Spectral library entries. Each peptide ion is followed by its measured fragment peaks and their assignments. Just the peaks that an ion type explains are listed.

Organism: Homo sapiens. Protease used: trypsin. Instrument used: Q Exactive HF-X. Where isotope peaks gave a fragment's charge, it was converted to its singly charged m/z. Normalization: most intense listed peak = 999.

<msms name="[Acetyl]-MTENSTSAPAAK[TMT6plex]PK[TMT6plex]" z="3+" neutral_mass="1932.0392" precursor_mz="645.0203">
<x>1069.72 473.33 1140.75 230.17 1227.79 257.10 901.63 1328.83 231.10 597.39 386.14 203.10 972.66 275.11 830.59 1415.87 174.06 146.06 345.14 213.09 202.08 376.28 104.05 1512.88 1529.91 226.08 404.15 102.06 240.13 500.18 244.09 455.32 605.23 169.10</x>
<rel>999 380 216 209 180 166 124 116 115 93 92 86 84 83 74 71 61 55 51 51 48 38 33 32 31 27 22 21 20 19 19 18 17 14</rel>
<ion>"y6" "y2" "y7" "cleaved tag" "y8" "b2-H2O" "y4" "y9" "internal TE" "internal PAAK[TMT6plex]" "b3-H2O" "internal TE-CO" "y5" "b2" "y3" "y10" "b1" "a1" "internal TEN" "internal TE-H2O" "internal NS" "y1" "Imm-M" "y11-NH3" "y11" "internal EN-H2O" "b3" "Imm-E" "internal APA" "b4-H2O" "internal EN" "y2-H2O" "b5" "internal AP"</ion>
</msms>
Match probability: 99%

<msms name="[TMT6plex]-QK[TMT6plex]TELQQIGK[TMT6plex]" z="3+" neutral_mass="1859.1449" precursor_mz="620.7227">
<x>230.17 945.58 433.30 1186.72 1314.78 546.38 1058.66 917.58 1158.73 376.28 674.44 1286.79 1030.67 358.23 715.49 816.54 785.48 915.58 802.50 101.07 657.42 788.54 330.23 1427.86 656.43 1297.76 1145.68 1502.94 1044.63 1484.90</x>
<rel>999 918 817 663 535 421 373 309 221 209 193 181 171 119 112 108 107 104 95 95 81 68 61 61 54 47 47 45 36 36</rel>
<ion>"cleaved tag" "b4" "y2" "b6" "b7" "y3" "b5" "a4" "a6" "y1" "y4" "a7" "a5" "b1" "b2" "b3" "y5-NH3" "y6" "y5" "Imm-Q" "y4-NH3" "a3" "a1" "b8" "y4-H2O" "b7-NH3" "y8" "y9" "y7" "b9"</ion>
</msms>
Match probability: 99%

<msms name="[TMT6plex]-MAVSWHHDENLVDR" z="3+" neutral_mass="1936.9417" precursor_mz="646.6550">
<x>110.07 230.17 175.12 618.35 159.09 860.41 997.47 745.38 499.24 361.21 600.34 531.32 786.42 102.05</x>
<rel>999 812 556 284 129 119 113 106 85 79 62 62 50 36</rel>
<ion>"Imm-H" "cleaved tag" "y1" "b4" "Imm-W" "y7" "y8" "y6" "y8²⁺" "b1" "b4-H2O" "b3" "b5-H2O" "Imm-E"</ion>
</msms>
Match probability: 99%